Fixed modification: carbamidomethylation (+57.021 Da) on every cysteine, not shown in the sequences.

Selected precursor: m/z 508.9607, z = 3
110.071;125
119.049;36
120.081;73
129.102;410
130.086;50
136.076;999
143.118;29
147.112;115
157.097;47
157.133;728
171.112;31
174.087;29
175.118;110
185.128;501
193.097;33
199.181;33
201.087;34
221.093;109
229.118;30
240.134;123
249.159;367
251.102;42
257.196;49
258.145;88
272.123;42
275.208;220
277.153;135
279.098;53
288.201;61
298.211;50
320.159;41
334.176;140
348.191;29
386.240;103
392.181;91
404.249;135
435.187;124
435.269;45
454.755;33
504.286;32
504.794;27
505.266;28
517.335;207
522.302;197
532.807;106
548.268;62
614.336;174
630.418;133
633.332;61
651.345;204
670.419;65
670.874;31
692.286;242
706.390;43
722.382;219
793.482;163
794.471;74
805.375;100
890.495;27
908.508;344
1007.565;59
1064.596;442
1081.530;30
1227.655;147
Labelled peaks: 147.11 [y1 +K]; 275.21 [y2 +K]; 404.25 [y3 +E]; 517.34 [y4 +I]; 630.42 [y5 +L]; 793.48 [y6 +Y]; 908.51 [y7 +D]; 454.76 [y7++]; 1007.57 [y8 +V]; 504.29 [y8++]; 1064.60 [y9 +G]; 532.81 [y9++]; 1227.66 [y10 +Y]; 614.34 [y10++]; 670.87 [y11++ +L]; 706.39 [y12++ +A]; 185.13 [b2 +IA]; 298.21 [b3 +L]; 129.10 [y1-H2O]; 130.09 [y1-NH3]; 257.20 [y2-H2O]; 386.24 [y3-H2O]; 890.50 [y7-H2O]; 157.13 [a2]; 157.10 [GV internal]; 193.10 [YG-CO internal]; 221.09 [YG internal]; 240.13 [EK-H2O internal]; 249.16 [LY-CO internal]; 251.10 [DY-CO internal]; 258.15 [EK internal]; 272.12 [GVD internal]; 277.15 [LY internal]; 279.10 [DY internal]; 320.16 [YGV internal]; 334.18 [LYG internal]; 348.19 [ALY internal]; 392.18 [DYL internal]; 435.19 [YGVD internal]; 505.27 [DYLI internal]; 136.08 [imm. Y]
Proposed peptides:
#1 IALYGVDYLIEKK, 99%
PTMs: none; Elemental formula: C73H117N15O20; Monoisotopic mass: 1523.8599 Da; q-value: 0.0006; Protein match: Formate acetyltransferase (pflB, E6MHQ6); Protein positions: 181-193; Observed mass: 1523.860 Da; Order not shown by the fragments: none

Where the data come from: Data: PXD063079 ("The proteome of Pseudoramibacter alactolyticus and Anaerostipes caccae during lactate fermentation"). The study covers Anaerostipes caccae and Pseudoramibacter alactolyticus. Recorded for this sample: material: cells; time: mid-exponential phase. Peptides were produced with trypsin as the protease. How were the spectra acquired? On Q Exactive, using HCD.